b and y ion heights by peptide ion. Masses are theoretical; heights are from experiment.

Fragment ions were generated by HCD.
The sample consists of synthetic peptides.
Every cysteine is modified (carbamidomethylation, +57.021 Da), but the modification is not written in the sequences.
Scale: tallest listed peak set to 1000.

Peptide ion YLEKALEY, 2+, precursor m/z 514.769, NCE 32
182.081,1000 <y1>
752.383,830 <y6>
277.155,390 <b2>
605.329,280 <b5>
865.467,280 <y7>
623.340,220 <y5>
718.413,220 <b6>
847.456,210 <b7>
406.197,90 <b3>
534.292,70 <b4>
495.245,40 <y4>
311.124,30 <y2>
424.208,20 <y3>

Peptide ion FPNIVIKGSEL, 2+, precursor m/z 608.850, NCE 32
535.316,1000 <y10^2+>
745.445,770 <y7>
646.377,600 <y6>
533.293,530 <y5>
972.572,460 <y9>
858.529,330 <y8>
359.171,290 <b3>
245.128,270 <b2>
472.255,190 <b4>
571.324,130 <b5>
132.102,110 <y1>
684.408,90 <b6>
1069.625,90 <y10>
478.782,70 <b9^2+>
956.556,40 <b9>
1085.599,30 <b10>
261.145,20 <y2>
486.790,20 <y9^2+>
812.503,20 <b7>
869.524,20 <b8>

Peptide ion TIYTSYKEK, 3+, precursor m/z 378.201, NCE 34
654.346,1000 <y5>
755.393,957 <y6>
404.250,609 <y3>
276.155,391 <y2>
567.314,391 <y4>
147.113,217 <y1>
215.139,174 <b2>
378.202,130 <b3>
918.457,130 <y7>
459.732,87 <y7^2+>
327.676,43 <y5^2+>

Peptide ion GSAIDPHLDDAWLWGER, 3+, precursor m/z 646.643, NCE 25
747.860,1000 <y12^2+>
547.262,700 <y4>
897.434,370 <y15^2+>
660.346,310 <y5>
861.915,300 <y14^2+>
361.183,240 <y3>
805.373,230 <y13^2+>
699.333,180 <y11^2+>
145.061,140 <b2>
1092.496,120 <b11>
216.098,90 <b3>
846.426,80 <y6>
1278.575,80 <b12>
330.677,70 <y5^2+>
639.791,60 <b12^2+>
274.135,50 <y4^2+>
329.182,50 <b4>
1260.601,50 <y10>
175.119,40 <y1>
423.716,40 <y6^2+>
444.209,40 <b5>
696.333,40 <b13^2+>
1147.517,40 <y9>
917.463,30 <y7>
1391.659,30 <b13>
1032.490,20 <y8>
304.162,10 <y2>
1021.458,10 <b10>

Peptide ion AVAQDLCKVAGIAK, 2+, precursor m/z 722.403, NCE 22
637.350,1000 <y12^2+>
218.150,320 <y2>
171.113,170 <b2>
147.113,160 <y1>
601.832,160 <y11^2+>
959.571,150 <y9>
1226.656,140 <b12>
846.487,130 <y8>
1056.551,130 <b10>
1074.598,120 <y10>
388.255,110 <y4>
459.293,110 <y5>
1113.572,110 <b11>
1273.693,110 <y12>
485.235,100 <b5>
1297.693,100 <b13>
558.361,90 <y6>
686.456,90 <y7>
242.150,80 <b3>
686.884,80 <y13^2+>
370.208,50 <b4>
613.832,50 <b12^2+>
985.514,50 <b9>
1202.656,40 <y11>
537.802,30 <y10^2+>

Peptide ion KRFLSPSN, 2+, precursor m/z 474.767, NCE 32
133.061,1000 <y1>
632.388,879 <b5>
317.146,714 <y3>
816.473,439 <b7>
365.224,352 <b6^2+>
408.740,341 <b7^2+>
220.093,319 <y2>
545.356,319 <b4>
404.178,121 <y4>
285.203,88 <b2>
316.698,77 <b5^2+>
729.441,77 <b6>
432.272,66 <b3>

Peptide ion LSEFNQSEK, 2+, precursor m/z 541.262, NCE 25
881.400,1000 <y7>
968.432,970 <y8>
752.357,670 <y6>
201.123,650 <b2>
605.289,340 <y5>
363.187,170 <y3>
484.720,170 <y8^2+>
330.166,110 <b3>
147.113,90 <y1>
491.246,90 <y4>
441.204,80 <y7^2+>
276.155,40 <y2>
477.234,40 <b4>
376.682,20 <y6^2+>
591.277,20 <b5>
719.336,20 <b6>
303.148,10 <y5^2+>
935.411,10 <b8>

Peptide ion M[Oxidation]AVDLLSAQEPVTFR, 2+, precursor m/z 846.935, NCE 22
1034.526,1000 <y9>
1147.611,460 <y10>
619.356,450 <y5>
659.343,410 <b6>
876.457,350 <y7>
947.495,350 <y8>
1375.722,300 <y12>
546.259,290 <b5>
748.399,270 <y6>
318.148,260 <b3>
1074.514,250 <b10>
433.175,160 <b4>
746.375,140 <b7>
945.471,140 <b9>
219.080,120 <b2>
423.235,120 <y3>
817.412,110 <b8>
1260.695,110 <y11>
322.187,80 <y2>
175.119,60 <y1>
1474.790,60 <y13>
1270.635,50 <b12>
737.899,40 <y13^2+>
1371.682,30 <b13>
1518.751,30 <b14>

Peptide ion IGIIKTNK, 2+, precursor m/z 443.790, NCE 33
773.488,1000 <y7>
603.382,750 <y5>
387.248,560 <y7^2+>
490.298,520 <y4>
362.203,490 <y3>
147.113,310 <y1>
171.113,270 <b2>
284.197,210 <b3>
716.466,190 <y6>
261.156,150 <y2>
358.737,120 <y6^2+>
302.195,100 <y5^2+>